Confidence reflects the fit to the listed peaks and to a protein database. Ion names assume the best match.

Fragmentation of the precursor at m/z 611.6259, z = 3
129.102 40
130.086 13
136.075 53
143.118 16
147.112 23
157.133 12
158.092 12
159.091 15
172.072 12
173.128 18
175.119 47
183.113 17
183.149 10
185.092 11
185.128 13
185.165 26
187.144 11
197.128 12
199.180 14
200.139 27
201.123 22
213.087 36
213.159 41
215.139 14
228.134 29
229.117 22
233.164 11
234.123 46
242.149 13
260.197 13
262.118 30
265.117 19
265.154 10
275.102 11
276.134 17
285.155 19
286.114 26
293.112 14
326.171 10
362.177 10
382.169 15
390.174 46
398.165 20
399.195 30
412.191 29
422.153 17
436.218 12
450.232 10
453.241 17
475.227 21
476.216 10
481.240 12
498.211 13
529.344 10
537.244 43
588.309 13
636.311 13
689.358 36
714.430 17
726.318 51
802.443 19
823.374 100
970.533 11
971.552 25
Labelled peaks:
- y1 +R, 175.119
- y3 +C[Carbamidomethyl]Y, 498.211
- y5 +DI, 726.318
- y6 +P, 823.374
- y6(2+), 412.191
- b2 +[Carbamidomethyl]-GF, 262.118
- b3 +Q, 390.174
- b4 +F, 537.244
- b5 +V, 636.311
- y1-NH3, 158.092
- a2, 234.123
- a3, 362.177
- int LPD, 326.171
- imm Y, 136.075
Match: [Carbamidomethyl]-GFQFVSSSLPDIC[Carbamidomethyl]YR, favoured

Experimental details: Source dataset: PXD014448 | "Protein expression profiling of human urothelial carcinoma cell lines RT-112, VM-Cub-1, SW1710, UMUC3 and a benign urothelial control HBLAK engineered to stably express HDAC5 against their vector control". The sample was obtained from Homo sapiens. Experimental condition: strain: UM-UC-3; material: cultured cells; genotype: empty vector control; health: urothelial carcinoma; medium: DMEM GlutaMAX with 10% fetal calf serum. Proteins were proteolysed with trypsin. Fragmentation: HCD; instrument: Q Exactive.